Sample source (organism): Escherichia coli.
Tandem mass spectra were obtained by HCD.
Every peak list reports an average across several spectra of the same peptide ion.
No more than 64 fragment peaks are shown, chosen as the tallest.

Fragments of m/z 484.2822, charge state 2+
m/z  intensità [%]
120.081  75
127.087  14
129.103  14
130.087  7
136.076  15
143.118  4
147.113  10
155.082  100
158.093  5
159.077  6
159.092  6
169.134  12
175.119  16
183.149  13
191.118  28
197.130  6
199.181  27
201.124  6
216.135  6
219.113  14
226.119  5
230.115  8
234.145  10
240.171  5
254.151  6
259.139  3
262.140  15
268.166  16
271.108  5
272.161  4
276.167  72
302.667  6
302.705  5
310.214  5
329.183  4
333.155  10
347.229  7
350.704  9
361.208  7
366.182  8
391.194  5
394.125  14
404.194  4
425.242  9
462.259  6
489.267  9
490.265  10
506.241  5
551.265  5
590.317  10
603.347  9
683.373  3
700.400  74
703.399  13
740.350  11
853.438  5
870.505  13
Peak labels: 127.087 is a2, 155.082 is b2, 158.093 is y1-NH3, 175.119 is y1, 240.171 is a3, 259.139 is y2-NH3, 268.166 is b3, 276.167 is y2, 310.214 is internal-PLV, 350.704 is y6++, 391.194 is y3, 425.242 is internal-PLVD, 490.265 is y4, 603.347 is y5, 683.373 is y6-NH3, 700.400 is y6, 870.505 is y8
Likeliest peptide: PGLPLVDTR (99%)
Elemental formula: C43H74N12O13
Calculated mass: 966.5498 Da
Share of listed intensity explained: 46%